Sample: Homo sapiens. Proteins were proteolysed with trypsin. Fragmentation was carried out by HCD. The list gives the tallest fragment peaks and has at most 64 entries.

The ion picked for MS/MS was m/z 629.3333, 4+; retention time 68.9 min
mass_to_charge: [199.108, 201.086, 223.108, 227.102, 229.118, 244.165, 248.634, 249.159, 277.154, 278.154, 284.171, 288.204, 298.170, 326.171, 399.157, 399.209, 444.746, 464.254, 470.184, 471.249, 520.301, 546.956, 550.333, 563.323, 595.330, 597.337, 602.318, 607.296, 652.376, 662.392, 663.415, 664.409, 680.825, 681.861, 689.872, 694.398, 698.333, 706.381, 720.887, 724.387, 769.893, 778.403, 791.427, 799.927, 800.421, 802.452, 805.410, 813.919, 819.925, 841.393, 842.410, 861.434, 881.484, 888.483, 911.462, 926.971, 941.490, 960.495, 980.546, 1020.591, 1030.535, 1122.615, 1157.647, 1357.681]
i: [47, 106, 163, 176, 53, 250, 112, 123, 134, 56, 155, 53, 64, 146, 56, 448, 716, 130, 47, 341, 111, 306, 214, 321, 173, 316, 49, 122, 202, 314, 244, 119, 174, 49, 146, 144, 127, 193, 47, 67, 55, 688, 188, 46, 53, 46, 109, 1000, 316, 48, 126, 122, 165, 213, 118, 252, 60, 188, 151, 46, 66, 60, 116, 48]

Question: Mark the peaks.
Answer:
278.154 → y2
464.254 → y4
563.323 → y5
662.392 → y6
791.427 → y7
888.483 → y8
444.746 → y8++
1357.681 → y13
861.434 → y16++
960.495 → y18++
399.209 → b3
248.634 → b4++
595.330 → b5
298.170 → b5++
694.398 → b6
1020.591 → b9
1157.647 → b10
720.887 → b13++
778.403 → b14++
813.919 → b15++
926.971 → b17++
769.893 → b14-NH3++
805.410 → b15-NH3++
199.108 → internal PE-CO
227.102 → internal PE
229.118 → internal EV
326.171 → internal PEV
470.184 → internal PDADA

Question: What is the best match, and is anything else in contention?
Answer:
1. RNQPVVVLNHPDADAPEVVSVMK (99%)

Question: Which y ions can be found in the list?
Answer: y2, y4, y5, y6, y7, y8, y13, y16 and y18.

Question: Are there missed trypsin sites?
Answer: Missed cleavage count: 1; located after R1.

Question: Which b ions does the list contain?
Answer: b3, b4, b5, b6, b9, b10, b13, b14, b15 and b17.

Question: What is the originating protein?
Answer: Zinc finger protein 518A (ZNF518A, Q6AHZ1), residues 1343 to 1365.